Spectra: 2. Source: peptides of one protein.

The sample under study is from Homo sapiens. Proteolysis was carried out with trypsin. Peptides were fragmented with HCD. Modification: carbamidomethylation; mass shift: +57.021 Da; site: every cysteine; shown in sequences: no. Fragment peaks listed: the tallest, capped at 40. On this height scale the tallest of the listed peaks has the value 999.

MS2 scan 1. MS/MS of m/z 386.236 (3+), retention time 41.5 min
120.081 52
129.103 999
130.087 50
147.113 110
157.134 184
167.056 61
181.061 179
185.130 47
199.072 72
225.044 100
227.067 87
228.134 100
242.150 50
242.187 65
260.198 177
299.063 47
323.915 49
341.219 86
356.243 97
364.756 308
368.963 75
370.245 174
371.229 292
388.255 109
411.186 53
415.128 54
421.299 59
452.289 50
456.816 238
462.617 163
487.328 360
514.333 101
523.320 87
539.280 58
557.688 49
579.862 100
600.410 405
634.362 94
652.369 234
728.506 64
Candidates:
1. EDALKLVQLK (0.99)
Matched peaks:
y1	147.113
y2	260.198
y3	388.255
y4	487.328
y5	600.410
y6	728.506
y6++	364.756
y7++	421.299
y8++	456.816
y9++	514.333
y1-H2O	129.103
y1-NH3	130.087
y2-H2O	242.187
y3-H2O	370.245
y3-NH3	371.229
y6-NH3++	356.243
b2-H2O	227.067
b4-H2O	411.186
b5-H2O	539.280
b6-H2O	652.369
int. AL-CO	157.134
int. AL	185.130
int. VQ	228.134
int. QL	242.150
int. LVQ	341.219

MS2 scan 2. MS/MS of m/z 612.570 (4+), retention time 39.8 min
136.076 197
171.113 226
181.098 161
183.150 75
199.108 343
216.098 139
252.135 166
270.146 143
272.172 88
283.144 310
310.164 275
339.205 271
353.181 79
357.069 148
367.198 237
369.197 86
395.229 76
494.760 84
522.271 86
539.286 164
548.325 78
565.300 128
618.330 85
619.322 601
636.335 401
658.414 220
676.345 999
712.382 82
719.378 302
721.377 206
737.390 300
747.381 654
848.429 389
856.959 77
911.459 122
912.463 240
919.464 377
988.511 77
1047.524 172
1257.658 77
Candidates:
1. PTPAPTATPTAPSPLQATAGPSYPR (0.98)
Matched peaks:
y2	272.172
y4	522.271
y5	619.322
y5++	310.164
y6	676.345
y7	747.381
y8	848.429
y9	919.464
y10	1047.524
y12	1257.658
y14++	721.377
b2	199.108
b4	367.198
b6	565.300
b7	636.335
b8	737.390
b2-H2O	181.098
b7-H2O	618.330
b8-H2O	719.378
b11-H2O	988.511
a2	171.113
a4	339.205
int. TPA-H2O	252.135
int. TPA	270.146
int. APSP	353.181
int. PSPL	395.229
int. PAPTAT	539.286
imm(Y)	136.076

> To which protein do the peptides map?
Pyruvate dehydrogenase protein X component, mitochondrial (PDHX, O00330).

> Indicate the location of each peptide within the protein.
EDALKLVQLK (214-223), PTPAPTATPTAPSPLQATAGPSYPR (233-257).

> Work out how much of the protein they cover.
7% (35 of 501 residues).